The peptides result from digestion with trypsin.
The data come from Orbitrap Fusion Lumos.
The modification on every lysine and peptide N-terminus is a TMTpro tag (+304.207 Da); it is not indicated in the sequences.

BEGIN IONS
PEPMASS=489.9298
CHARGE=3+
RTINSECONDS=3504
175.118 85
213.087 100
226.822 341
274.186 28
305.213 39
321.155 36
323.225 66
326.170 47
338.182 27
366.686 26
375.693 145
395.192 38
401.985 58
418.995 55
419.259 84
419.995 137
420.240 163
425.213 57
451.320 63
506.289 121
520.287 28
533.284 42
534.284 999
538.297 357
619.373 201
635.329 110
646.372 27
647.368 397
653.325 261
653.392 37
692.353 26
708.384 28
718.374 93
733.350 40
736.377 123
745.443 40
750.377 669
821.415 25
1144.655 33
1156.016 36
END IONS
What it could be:
* DNLAPDLSYR (confident)
Modified residues: only the fixed ones
Molecular formula: C58[13C]7H103N15[15N]2O21
Precursor mass error: -1.0 ppm
Share of listed intensity explained: 72%
Bond coverage: 9 of 9
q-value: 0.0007
Precursor neutral mass: 1466.768 Da
Peak assignments:
ion	m/z
y1	175.118
internal PD	213.087
cleaved tag	305.213
y2-NH3	321.155
internal PDL	326.170
y2	338.182
y6-H2O++	366.686
y6++	375.693
b1	420.240
y3	425.213
a2	506.289
y4-H2O	520.287
b2	534.284
y4	538.297
a3	619.373
b3	647.368
y5	653.325
y6-NH3	733.350
y6	750.377
y7	821.415